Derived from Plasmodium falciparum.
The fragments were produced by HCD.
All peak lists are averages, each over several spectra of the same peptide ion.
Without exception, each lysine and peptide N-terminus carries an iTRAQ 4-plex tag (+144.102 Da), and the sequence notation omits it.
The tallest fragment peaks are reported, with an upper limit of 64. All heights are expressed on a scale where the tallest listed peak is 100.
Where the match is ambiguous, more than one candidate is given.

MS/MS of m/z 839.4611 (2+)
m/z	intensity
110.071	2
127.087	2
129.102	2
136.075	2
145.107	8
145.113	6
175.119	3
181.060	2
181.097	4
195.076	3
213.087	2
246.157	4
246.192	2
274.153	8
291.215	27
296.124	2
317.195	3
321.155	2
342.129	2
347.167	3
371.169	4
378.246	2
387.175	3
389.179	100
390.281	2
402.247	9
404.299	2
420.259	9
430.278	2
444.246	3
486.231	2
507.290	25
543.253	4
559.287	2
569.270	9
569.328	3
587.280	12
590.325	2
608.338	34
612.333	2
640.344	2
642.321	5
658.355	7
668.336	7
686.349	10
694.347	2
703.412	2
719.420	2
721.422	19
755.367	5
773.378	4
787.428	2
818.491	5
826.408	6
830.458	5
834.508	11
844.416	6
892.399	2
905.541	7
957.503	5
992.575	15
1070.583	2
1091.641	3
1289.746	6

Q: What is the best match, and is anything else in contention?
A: {"EDPTVSALLTSEK": 0.99}

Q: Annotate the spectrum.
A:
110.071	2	none
127.087	2	none
129.102	2	none
136.075	2	none
145.107	8	cleaved tag
145.113	6	none
175.119	3	none
181.060	2	none
181.097	4	none
195.076	3	none
213.087	2	int(DP)
246.157	4	a1
246.192	2	none
274.153	8	b1
291.215	27	y1
296.124	2	none
317.195	3	none
321.155	2	none
342.129	2	none
347.167	3	none
371.169	4	b2-H2O
378.246	2	none
387.175	3	none
389.179	100	b2
390.281	2	none
402.247	9	y2-H2O
404.299	2	none
420.259	9	y2
430.278	2	none
444.246	3	none
486.231	2	b3
507.290	25	y3
543.253	4	none
559.287	2	a4
569.270	9	b4-H2O
569.328	3	int(PTVSAL)
587.280	12	b4
590.325	2	y4-H2O
608.338	34	y4
612.333	2	none
640.344	2	none
642.321	5	none
658.355	7	a5
668.336	7	b5-H2O
686.349	10	b5
694.347	2	none
703.412	2	y5-H2O
719.420	2	none
721.422	19	y5
755.367	5	b6-H2O
773.378	4	b6
787.428	2	none
818.491	5	none
826.408	6	b7-H2O
830.458	5	p-H2O 2+
834.508	11	y6
844.416	6	b7
892.399	2	none
905.541	7	y7
957.503	5	b8
992.575	15	y8
1070.583	2	b9
1091.641	3	y9
1289.746	6	y11

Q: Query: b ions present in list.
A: b1, b2, b3, b4, b5, b6, b7, b8 and b9.

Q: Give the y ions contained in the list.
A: y1, y2, y3, y4, y5, y6, y7, y8, y9 and y11.

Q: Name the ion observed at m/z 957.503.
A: The peak at m/z 957.503 comes from b8, that is, the first 8 residues (EDPTVSAL), charge 1+.